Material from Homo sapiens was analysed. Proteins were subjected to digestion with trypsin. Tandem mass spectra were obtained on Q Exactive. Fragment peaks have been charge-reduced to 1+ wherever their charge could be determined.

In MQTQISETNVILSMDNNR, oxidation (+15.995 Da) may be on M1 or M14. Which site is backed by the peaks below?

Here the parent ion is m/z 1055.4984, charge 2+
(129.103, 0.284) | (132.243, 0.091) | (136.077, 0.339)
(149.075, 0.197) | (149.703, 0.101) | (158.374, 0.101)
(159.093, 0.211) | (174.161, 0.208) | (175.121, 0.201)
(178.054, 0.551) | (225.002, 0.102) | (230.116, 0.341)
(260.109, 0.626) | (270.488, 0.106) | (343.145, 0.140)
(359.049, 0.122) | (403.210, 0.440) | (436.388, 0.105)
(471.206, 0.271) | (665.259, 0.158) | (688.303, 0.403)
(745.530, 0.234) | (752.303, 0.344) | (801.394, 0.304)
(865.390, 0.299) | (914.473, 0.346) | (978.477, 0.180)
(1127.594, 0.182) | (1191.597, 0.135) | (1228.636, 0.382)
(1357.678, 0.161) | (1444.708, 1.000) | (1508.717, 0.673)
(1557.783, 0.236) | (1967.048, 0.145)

When tested against b2 at 260.109, y6 at 752.303 and y13 at 1508.717, the placement at M14 holds and the placement at M1 does not. MQTQISETNVILSM[Oxidation]DNNR, with M14 as the site.

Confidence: 0.99
Labelled peaks:
y1	175.12
b2	260.11
b3-H2O	343.15
y3	403.21
b4-H2O	471.21
y6-CH4SO	688.30
y6	752.30
y7-CH4SO	801.39
y7	865.39
y8-CH4SO	914.47
y8	978.48
y10-CH4SO	1127.59
y10	1191.60
y11-CH4SO	1228.64
y12-CH4SO	1357.68
y13-CH4SO	1444.71
y13	1508.72